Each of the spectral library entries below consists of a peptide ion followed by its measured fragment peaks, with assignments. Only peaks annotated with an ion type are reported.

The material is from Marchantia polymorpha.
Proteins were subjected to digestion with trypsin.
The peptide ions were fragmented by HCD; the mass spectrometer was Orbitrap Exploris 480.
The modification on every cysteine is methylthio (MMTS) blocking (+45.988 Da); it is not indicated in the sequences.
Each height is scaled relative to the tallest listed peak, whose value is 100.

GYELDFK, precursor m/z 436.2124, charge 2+
120.080	29	imm F
129.102	19	y1-H2O
130.086	8	y1-NH3
136.075	74	imm Y
147.113	19	y1
193.097	100	a2
215.138	4	int. EL-CO
221.092	14	b2
225.123	6	int. EL-H2O
229.118	3	int. LD
243.134	2	int. EL
265.118	2	int. YE-CO
276.170	3	y2-H2O
277.155	1	y2-NH3
293.113	1	int. YE
294.181	40	y2
340.150	9	int. ELD-H2O
350.135	1	b3
358.160	7	int. ELD
391.198	1	y3-H2O
409.207	11	y3
522.291	12	y4
633.323	10	y5-H2O
651.333	24	y5
Assignment confidence: high

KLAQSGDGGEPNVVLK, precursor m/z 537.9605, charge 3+
129.102	68	y1-H2O
130.086	23	y1-NH3
147.113	48	y1
230.077	7	int. GDG
242.185	9	b2
244.093	8	int. GGE
260.197	20	y2
311.171	56	int. PNV
313.187	12	int. LAQ
313.223	7	b3
317.109	6	int. SGDG
335.218	60	y6 2+
359.264	17	y3
410.239	38	int. PNVV
424.255	10	b4-NH3
441.282	7	b4
458.333	7	y4
523.323	13	int. PNVVL
572.375	15	y5
585.335	5	b6
669.428	100	y6
700.361	14	b7
757.384	5	b8
796.401	11	b9-H2O
797.383	6	b9-NH3
814.405	27	b9
855.493	5	y8
912.514	5	y9
943.446	14	b10
Assignment confidence: high

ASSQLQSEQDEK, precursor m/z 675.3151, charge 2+
129.102	13	y1-H2O
130.086	7	y1-NH3
131.081	19	a2
141.066	4	b2-H2O
147.076	5	int. SS-CO
147.113	15	y1
157.061	3	int. SS-H2O
159.076	34	b2
175.071	5	int. SS
198.087	13	int. SQ-H2O
199.071	3	int. SE-H2O
214.155	7	int. QL-CO
216.097	63	int. SQ
217.081	3	int. SE
228.097	18	b3-H2O
242.150	10	int. QL
244.093	4	int. QD
258.145	18	y2-H2O
276.155	25	y2
285.119	6	int. SSQ-H2O
303.130	9	int. SSQ
311.172	5	int. SQL-H2O
329.182	8	int. SQL
345.141	8	int. QSE
346.172	5	a4
355.123	4	int. EQD-H2O
356.155	16	b4-H2O
373.136	7	int. EQD
373.170	3	y3-H2O
374.165	13	b4
391.182	22	y3
416.213	8	int. SSQL
459.256	7	a5
460.166	8	int. SEQD
469.237	6	b5-H2O
473.198	4	int. QSEQ
487.250	12	b5
501.229	11	y4-H2O
502.215	10	y4-NH3
519.240	23	y4
543.757	9	y9-H2O 2+
596.275	3	y10 2+
630.273	5	y5-H2O
648.283	20	y5
735.314	100	y6
845.363	23	y7-H2O
846.347	53	y7-NH3
863.372	50	y7
958.448	5	y8-H2O
976.457	75	y8
1087.494	16	y9-NH3
1104.521	9	y9
1191.549	8	y10
Assignment confidence: fairly high